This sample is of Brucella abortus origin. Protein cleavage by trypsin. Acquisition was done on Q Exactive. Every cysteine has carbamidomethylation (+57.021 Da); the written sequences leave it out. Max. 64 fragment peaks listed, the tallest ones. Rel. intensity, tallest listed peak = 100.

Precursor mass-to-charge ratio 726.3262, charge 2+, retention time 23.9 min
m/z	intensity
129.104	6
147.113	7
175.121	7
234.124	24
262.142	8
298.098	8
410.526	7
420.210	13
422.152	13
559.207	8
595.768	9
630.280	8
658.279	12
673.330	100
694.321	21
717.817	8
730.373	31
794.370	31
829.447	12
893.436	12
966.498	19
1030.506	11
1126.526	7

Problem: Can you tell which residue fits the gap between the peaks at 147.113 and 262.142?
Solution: The peaks are 115.029 apart, matching aspartate (D) with residue mass 115.027.

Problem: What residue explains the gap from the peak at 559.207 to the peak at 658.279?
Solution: Measured gap 99.072 versus residue mass 99.068: a match to valine (V).

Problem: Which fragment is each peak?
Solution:
ion	m/z
y1	147.113
y2	262.142
y4	420.210
y8	794.370
y9	893.436
y10	1030.506
b3	422.152
b4	559.207
b5	658.279
b11++	595.768
y1-H2O	129.104
y8-CH4SO	730.373
y9-CH4SO	829.447
y10-CH4SO	966.498
a2	234.124
a5	630.280
p-NH3++	717.817
int. CH	298.098

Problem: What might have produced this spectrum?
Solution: NFCHVGM(+15.99)AVGTDK (almost certain, 99%)

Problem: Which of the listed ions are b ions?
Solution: b3, b4, b5 and b11.

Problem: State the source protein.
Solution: Dihydrolipoyllysine-residue succinyltransferase component of 2-oxoglutarate dehydrogenase complex (sucB, Q57AX6), residues 268 to 280.